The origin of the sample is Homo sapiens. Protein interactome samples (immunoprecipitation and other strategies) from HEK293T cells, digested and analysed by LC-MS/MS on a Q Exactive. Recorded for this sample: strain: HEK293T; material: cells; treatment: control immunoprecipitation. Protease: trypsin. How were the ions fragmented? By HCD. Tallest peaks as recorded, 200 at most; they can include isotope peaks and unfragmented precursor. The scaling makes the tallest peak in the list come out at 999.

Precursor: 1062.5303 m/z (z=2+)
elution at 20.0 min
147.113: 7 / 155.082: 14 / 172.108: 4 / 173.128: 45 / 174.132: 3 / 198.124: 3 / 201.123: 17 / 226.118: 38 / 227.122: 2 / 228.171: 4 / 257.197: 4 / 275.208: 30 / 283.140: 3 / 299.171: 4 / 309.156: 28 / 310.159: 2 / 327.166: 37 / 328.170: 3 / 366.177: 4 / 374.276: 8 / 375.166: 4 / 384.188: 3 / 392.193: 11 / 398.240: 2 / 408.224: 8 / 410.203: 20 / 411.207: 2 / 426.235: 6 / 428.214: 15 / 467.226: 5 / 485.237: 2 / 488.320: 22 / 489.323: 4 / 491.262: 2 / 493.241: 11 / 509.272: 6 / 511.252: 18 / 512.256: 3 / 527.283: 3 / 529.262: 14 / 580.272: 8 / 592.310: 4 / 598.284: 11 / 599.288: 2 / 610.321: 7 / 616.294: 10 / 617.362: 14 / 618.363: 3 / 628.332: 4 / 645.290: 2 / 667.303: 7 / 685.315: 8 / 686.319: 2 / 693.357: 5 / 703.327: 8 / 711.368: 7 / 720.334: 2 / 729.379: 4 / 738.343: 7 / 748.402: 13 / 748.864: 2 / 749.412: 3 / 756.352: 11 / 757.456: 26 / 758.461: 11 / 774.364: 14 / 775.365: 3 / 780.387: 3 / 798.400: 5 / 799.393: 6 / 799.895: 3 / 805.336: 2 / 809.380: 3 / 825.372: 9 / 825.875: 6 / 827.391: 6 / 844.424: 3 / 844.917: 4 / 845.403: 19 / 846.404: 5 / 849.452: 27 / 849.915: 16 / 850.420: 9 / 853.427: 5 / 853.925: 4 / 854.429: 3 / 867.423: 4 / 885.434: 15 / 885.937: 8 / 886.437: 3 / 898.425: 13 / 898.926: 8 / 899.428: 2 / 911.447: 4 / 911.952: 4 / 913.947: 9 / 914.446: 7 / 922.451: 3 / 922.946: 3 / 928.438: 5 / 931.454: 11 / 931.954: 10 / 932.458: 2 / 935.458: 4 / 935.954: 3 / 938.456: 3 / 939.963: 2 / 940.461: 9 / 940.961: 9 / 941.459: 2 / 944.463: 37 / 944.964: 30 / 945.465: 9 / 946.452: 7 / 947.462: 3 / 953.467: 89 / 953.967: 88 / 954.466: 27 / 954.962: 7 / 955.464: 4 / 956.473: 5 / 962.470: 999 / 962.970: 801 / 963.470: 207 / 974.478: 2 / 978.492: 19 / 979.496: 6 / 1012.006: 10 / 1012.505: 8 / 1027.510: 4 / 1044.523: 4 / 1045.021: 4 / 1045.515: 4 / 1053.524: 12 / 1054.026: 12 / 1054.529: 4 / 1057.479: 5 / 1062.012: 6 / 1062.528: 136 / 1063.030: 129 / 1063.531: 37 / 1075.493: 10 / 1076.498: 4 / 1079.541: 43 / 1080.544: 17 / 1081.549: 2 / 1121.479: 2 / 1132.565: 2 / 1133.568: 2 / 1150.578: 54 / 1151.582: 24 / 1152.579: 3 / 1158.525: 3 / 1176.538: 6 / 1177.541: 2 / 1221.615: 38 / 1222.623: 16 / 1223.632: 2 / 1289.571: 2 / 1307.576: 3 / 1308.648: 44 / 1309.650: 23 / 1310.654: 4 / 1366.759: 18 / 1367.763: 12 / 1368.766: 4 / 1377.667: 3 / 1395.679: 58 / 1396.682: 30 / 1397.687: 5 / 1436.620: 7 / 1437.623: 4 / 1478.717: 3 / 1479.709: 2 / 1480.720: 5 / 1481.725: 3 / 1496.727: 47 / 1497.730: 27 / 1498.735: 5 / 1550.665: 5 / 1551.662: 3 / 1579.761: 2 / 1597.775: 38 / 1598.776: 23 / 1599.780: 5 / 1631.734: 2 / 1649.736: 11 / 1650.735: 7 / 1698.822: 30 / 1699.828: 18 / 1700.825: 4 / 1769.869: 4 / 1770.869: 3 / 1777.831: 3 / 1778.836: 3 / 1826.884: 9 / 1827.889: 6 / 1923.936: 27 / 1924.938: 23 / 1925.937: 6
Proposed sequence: TVPGATTTSSAATETMENVKK
Assignment confidence: firm
Mods: none | Molecular formula: C87H150N24O35S | Monoisotopic mass: 2123.0416 Da | Explained intensity: 85%
Annotation: y1 = 147.113, PG internal = 155.082, a2 = 173.128, a2 M+1 = 174.132, b2 = 201.123, PGA internal = 226.118, PGA internal M+1 = 227.122, VK internal = 228.171, y2-H2O = 257.197, y2 = 275.208, PGAT internal = 327.166, PGAT internal M+1 = 328.170, y3 = 374.276, a5 = 398.240, b5-H2O = 408.224, b5 = 426.235, PGATT internal = 428.214, y4 = 488.320, y4 M+1 = 489.323, b6-H2O = 509.272, b6 = 527.283, PGATTT internal = 529.262, b7-H2O = 610.321, y5 = 617.362, y5 M+1 = 618.363, b7 = 628.332, b8-H2O = 711.368, b8 = 729.379, y6 = 748.402, y14++ = 748.864, y6 M+1 = 749.412, b9-H2O = 798.400, y15++ = 799.393, y15++ M+1 = 799.895, y7 = 849.452, y16++ = 849.915, y16++ M+1 = 850.420, y17++ = 885.434, y17++ M+1 = 885.937, y17++ M+2 = 886.437, y18++ = 913.947, y18++ M+1 = 914.446, y19-H2O++ = 953.467, y19-H2O++ M+1 = 953.967, y19-H2O++ M+2 = 954.466, y19-H2O++ M+3 = 954.962, b11-H2O = 956.473, y19++ = 962.470, y19++ M+1 = 962.970, y19++ M+2 = 963.470, b11 = 974.478, y8 = 978.492, y8 M+1 = 979.496, y20++ = 1012.006, y20++ M+1 = 1012.505, b12-H2O = 1027.510, precursor-H2O++ = 1053.524, precursor-H2O++ M+1 = 1054.026, precursor-H2O++ M+2 = 1054.529, precursor++ = 1062.528, precursor++ M+1 = 1063.030, precursor++ M+2 = 1063.531, y9 = 1079.541, y9 M+1 = 1080.544, y9 M+2 = 1081.549, y10-H2O = 1132.565, y10-H2O M+1 = 1133.568, y10 = 1150.578, y10 M+1 = 1151.582, y10 M+2 = 1152.579, y11 = 1221.615, y11 M+1 = 1222.623, y11 M+2 = 1223.632, y12 = 1308.648, y12 M+1 = 1309.650, y12 M+2 = 1310.654, y13-H2O = 1377.667, y13 = 1395.679, y13 M+1 = 1396.682, y13 M+2 = 1397.687, y14-H2O = 1478.717, y14-H2O M+1 = 1479.709, y14 = 1496.727, y14 M+1 = 1497.730, y14 M+2 = 1498.735, y15-H2O = 1579.761, y15 = 1597.775, y15 M+1 = 1598.776, y15 M+2 = 1599.780, y16 = 1698.822, y16 M+1 = 1699.828, y16 M+2 = 1700.825, y17 = 1769.869, y17 M+1 = 1770.869, y18 = 1826.884, y18 M+1 = 1827.889, y19 = 1923.936, y19 M+1 = 1924.938, y19 M+2 = 1925.937